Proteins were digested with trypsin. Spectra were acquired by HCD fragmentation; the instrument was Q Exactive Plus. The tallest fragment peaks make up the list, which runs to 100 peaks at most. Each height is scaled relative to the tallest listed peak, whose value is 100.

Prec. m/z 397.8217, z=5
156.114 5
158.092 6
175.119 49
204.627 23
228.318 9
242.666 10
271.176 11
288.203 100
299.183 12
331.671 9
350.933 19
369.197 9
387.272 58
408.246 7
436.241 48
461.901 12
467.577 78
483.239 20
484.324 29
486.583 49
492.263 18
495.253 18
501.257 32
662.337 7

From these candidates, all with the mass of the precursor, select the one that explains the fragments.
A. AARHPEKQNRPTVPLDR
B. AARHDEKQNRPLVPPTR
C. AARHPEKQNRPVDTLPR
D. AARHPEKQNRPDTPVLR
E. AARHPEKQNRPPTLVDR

Pick D, AARHPEKQNRPDTPVLR.

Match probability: 99%
Labelled peaks: 158.092 y1-NH3+; 175.119 y1+; 242.666 y4++; 271.176 y2-NH3+; 288.203 y2+; 299.183 b3+; 331.671 b6++; 387.272 y3+; 408.246 a4+; 436.241 b4+; 467.577 b12+++; 484.324 y4+; 501.257 b13+++; 662.337 b6+